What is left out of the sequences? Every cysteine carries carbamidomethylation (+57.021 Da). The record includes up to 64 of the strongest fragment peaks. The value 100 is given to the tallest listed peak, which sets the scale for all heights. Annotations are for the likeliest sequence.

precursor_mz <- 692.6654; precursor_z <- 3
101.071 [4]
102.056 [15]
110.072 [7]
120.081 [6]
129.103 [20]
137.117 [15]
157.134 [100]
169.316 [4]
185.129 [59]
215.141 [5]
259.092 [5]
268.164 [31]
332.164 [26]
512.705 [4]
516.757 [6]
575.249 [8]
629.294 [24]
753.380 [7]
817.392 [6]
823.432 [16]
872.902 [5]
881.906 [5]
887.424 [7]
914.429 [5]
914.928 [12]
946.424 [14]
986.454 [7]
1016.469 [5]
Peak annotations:
y_2 332.164
y_4 575.249
y_7 887.424
y_8 1016.469
y_13²⁺ 817.392
y_14²⁺ 881.906
b_2 185.129
b_15²⁺ 872.902
b_16²⁺ 946.424
y_2-CH4SO 268.164
y_7-CH4SO 823.432
a_2 157.134
internal EE 259.092
imm(Q) 101.071
imm(E) 102.056
imm(H) 110.072
Candidate sequences:
- ALEEETK[Label:13C(6)15N(2)]NHEAQIQDM[Oxidation]R[Label:13C(6)15N(4)] (99%)
Molecular formula: C71[13C]12H136N20[15N]6O33S | Calculated monoisotopic mass: 2074.9709 Da | Explained intensity: 73% | Bonds covered: 8 of 16 | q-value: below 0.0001 | Residues the ladder does not order: A1-L2, E5-H9, A11-I13, Q14-D15

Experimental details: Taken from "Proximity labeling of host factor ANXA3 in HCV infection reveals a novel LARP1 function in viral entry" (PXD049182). Experimental condition: organism: Homo sapiens; hepatitis C virus; strain: Huh7.5; material: cell lysate streptavidin pull-down; extract: biotinylated proteins, streptavidin enrichment, in-gel trypsin digest. The protease here was trypsin. Spectra were recorded on Q Exactive using HCD fragmentation.